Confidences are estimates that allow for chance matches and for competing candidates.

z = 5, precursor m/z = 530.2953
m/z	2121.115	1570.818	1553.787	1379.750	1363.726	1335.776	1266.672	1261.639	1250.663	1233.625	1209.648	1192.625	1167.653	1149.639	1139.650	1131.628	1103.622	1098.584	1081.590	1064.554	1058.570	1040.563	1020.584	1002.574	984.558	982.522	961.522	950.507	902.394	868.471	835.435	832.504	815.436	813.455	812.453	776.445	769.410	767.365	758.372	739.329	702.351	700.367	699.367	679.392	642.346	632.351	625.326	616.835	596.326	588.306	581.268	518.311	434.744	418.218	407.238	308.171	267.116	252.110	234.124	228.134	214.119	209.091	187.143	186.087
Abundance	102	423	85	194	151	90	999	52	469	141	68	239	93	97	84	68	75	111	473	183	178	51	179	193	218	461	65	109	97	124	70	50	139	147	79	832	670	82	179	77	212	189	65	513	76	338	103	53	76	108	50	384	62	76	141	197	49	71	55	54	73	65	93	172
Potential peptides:
  LH(cam)VKPSISTFTLGQVNVHNPFVR (weak)
  (cam)-LHVKPSISTFTLGQVNVHNPFVR (very weak)
The site of the modification is ambiguous.
Interpreted peaks (top candidate):
internal GQ 186.087
internal VN 214.119
internal QV 228.134
internal HN 252.110
b2 308.171
b3 407.238
y7++ 434.744
y4 518.311
y11-NH3++ 625.326
y5 632.351
y6 769.410
b7 832.504
y7 868.471
y8 982.522
b9-H2O 1002.574
b9 1020.584
y9-NH3 1064.554
y9 1081.590
a10 1139.650
b10-H2O 1149.639
b10 1167.653
y10-NH3 1192.625
y10 1209.648
y11 1266.672
y12 1379.750

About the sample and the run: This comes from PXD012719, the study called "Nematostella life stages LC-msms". The sample comes from Nematostella vectensis. Proteolytic enzyme: trypsin. The peptides were measured on Q Exactive. Note that fragments of known charge are reported as if singly charged.